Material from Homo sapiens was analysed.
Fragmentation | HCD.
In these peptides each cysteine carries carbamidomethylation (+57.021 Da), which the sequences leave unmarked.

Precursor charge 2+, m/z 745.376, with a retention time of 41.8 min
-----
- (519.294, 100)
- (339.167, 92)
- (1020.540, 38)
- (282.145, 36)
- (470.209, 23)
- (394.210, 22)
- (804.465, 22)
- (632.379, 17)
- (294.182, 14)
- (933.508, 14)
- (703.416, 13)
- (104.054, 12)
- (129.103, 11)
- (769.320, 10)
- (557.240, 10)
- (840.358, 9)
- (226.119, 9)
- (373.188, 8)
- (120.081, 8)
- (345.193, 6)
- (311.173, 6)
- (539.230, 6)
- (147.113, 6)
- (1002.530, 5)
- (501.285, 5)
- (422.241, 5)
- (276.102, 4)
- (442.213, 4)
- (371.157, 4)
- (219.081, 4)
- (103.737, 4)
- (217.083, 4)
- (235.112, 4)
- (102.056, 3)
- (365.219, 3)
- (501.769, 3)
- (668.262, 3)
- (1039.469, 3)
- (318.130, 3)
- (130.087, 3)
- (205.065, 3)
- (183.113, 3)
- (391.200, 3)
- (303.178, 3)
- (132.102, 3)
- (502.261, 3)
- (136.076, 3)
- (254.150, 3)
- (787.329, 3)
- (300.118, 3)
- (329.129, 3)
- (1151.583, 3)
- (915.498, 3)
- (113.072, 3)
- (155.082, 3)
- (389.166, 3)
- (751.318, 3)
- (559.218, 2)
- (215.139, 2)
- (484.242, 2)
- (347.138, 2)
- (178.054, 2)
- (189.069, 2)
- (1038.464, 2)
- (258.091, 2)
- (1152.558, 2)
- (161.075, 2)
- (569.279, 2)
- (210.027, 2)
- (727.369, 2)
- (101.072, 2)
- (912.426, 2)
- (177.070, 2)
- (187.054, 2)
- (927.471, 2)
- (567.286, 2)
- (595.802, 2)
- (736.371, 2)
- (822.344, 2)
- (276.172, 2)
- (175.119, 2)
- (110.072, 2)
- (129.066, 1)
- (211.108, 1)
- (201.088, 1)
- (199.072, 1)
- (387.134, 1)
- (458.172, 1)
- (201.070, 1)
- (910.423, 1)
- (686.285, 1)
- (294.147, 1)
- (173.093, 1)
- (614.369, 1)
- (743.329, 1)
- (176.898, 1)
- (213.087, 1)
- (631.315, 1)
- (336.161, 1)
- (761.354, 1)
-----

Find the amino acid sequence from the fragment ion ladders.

Precursor m/z 745.376 at 2+ works out to 1488.737 Da neutral mass.

The y series goes from the C-terminus, and its starting value is water plus a proton (19.018):
y1 147.113: +128.095 = K
y2 294.182: +147.069 = F
y3 365.219: +71.037 = A
y4 422.241: +57.022 = G
y5 519.294: +97.053 = P
y6 632.379: +113.085 = L/I
y7 703.416: +71.037 = A
y8 804.465: +101.049 = T
y9 933.508: +129.043 = E
y10 1020.540: +87.032 = S
y11 1151.583: +131.043 = M
Difference between MH+ and the last y ion: 338.16 = unidentified residues

b ladder (N-terminus first), start = proton (1.007):
b 211.108: +210.101 = unidentified residues
b 282.145: +71.037 = A
b 339.167: +57.022 = G
b 470.209: +131.042 = M
b 557.240: +87.031 = S
b 686.285: +129.045 = E
b 787.329: +101.044 = T

Reading, N- to C-terminus: {210.101}AGMSETALPGAFK (unresolved stretches are given as masses). Read L as L or I.

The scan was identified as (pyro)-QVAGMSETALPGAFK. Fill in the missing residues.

(pyro)-QV weighs 210.100, for the gap of 210.101.
Its calculated mass is 1488.728 Da, and the precursor gives 1488.737.

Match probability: 99%
Peak labels: 101.072 immonium Q, 102.056 immonium E, 104.054 immonium M, 120.081 immonium F, 129.066 internal-AG, 129.103 y1-H2O, 130.087 y1-NH3, 147.113 y1, 155.082 internal-PG, 161.075 internal-GM-CO, 173.093 internal-TA, 183.113 a2, 189.069 internal-GM, 199.072 internal-SE-H2O, 201.070 internal-MS-H2O, 211.108 b2, 217.083 internal-SE, 219.081 internal-MS, 226.119 internal-PGA, 254.150 a3, 258.091 internal-GMS-H2O, 276.102 internal-GMS, 276.172 y2-H2O, 282.145 b3, 294.182 y2, 300.118 internal-SET-H2O, 311.173 a4, 318.130 internal-SET, 339.167 b4, 347.138 internal-AGMS, 365.219 y3, 373.188 internal-PGAF, 389.166 internal-SETA, 422.241 y4, 442.213 a5, 470.209 b5, 501.769 y10-H2O 2+, 519.294 y5, 539.230 b6-H2O, 557.240 b6, 567.286 y11-H2O 2+, 595.802 y12-H2O 2+, 631.315 y13-H2O 2+, 632.379 y6, 686.285 b7, 703.416 y7, 736.371 precursor-H2O 2+, 769.320 b8-H2O, 787.329 b8, 804.465 y8, 840.358 b9-H2O, 915.498 y9-H2O, 933.508 y9, 1002.530 y10-H2O, 1020.540 y10, 1151.583 y11